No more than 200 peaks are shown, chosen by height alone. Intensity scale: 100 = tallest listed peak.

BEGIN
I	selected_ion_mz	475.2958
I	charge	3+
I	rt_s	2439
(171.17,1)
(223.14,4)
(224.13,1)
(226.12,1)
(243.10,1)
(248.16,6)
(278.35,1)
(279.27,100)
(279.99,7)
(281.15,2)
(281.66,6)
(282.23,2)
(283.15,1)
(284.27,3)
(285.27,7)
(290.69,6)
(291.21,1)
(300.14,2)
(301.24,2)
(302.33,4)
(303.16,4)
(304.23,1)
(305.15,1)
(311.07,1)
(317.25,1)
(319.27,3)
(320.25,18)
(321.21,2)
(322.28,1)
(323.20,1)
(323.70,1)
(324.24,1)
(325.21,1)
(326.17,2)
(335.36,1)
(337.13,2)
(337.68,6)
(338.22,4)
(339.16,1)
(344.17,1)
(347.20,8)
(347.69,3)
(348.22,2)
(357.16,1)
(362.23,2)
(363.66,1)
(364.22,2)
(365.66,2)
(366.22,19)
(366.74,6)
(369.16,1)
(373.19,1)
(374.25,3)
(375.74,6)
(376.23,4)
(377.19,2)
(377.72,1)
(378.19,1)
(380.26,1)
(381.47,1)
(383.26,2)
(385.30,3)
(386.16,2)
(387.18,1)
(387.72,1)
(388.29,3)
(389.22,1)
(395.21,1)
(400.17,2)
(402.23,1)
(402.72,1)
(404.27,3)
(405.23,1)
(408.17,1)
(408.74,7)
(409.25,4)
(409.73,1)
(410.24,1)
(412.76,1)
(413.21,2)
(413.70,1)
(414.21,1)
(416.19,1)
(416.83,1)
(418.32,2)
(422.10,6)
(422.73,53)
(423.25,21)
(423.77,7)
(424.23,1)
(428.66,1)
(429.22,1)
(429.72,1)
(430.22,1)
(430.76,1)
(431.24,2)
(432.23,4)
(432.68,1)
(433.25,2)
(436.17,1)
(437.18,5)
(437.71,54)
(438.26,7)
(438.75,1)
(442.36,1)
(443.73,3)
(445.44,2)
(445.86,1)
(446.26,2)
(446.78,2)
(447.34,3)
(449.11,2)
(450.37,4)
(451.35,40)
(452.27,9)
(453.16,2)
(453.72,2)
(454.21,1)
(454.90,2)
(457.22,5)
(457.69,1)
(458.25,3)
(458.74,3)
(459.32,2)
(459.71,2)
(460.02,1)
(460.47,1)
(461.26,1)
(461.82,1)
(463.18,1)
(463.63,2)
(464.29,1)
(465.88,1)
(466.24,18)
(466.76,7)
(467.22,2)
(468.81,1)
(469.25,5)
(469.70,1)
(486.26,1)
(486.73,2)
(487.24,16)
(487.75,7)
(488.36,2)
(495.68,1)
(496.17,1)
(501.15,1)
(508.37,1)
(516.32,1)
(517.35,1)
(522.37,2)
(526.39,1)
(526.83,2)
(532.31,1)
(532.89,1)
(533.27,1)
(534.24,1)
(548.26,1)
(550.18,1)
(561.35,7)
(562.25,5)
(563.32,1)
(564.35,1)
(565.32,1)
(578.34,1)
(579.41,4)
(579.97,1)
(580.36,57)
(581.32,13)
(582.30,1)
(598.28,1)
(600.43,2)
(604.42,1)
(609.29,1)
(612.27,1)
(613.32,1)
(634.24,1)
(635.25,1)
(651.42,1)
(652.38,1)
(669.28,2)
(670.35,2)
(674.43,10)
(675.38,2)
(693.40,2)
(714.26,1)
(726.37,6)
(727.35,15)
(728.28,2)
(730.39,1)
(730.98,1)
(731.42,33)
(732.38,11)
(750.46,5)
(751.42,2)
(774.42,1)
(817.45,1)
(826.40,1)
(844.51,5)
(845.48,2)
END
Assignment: (+304.21)-QQLGIEK(+304.21)
Match probability: 0.95
Close rivals: none
Mods: a TMTpro tag on the N-terminus and a TMTpro tag on K7 | Formula: C51[13C]14H112N12[15N]4O18 | Calculated mass: 1422.8692 Da | Error: -2.5 ppm
Fragment matches:
451.35 → y1
580.36 → y2
693.40 → y3
347.20 → y3(2+)
750.46 → y4
375.74 → y4(2+)
561.35 → b2
674.43 → b3
731.42 → b4
366.22 → b4(2+)
844.51 → b5
422.73 → b5(2+)
487.24 → b6(2+) or y6-18(2+)
452.27 → y1 13C
581.32 → y2 13C
732.38 → b4 13C
751.42 → y4 13C
845.48 → b5 13C

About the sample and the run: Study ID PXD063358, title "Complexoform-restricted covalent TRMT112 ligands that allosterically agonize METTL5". Sample from Homo sapiens. Recorded for this sample: strain: Ramos; material: cells; extract: streptavidin enrichment of probe-labelled proteins (protein-directed ABPP); method: TMT multiplex, MS3, Orbitrap; multiplexed conditions: DMSO or competitors FWG-1A, FWG-1B, FWG-2A, FWG-2B (50 µM, 3 h) followed by alkyne probes FWG-3A, FWG-3B, FWG-4A, FWG-4B (10 µM, 1 h); fraction: 07. Digestion: trypsin. Fragmentation = CID. Low-resolution MS/MS; allow 0.5 m/z on fragment masses.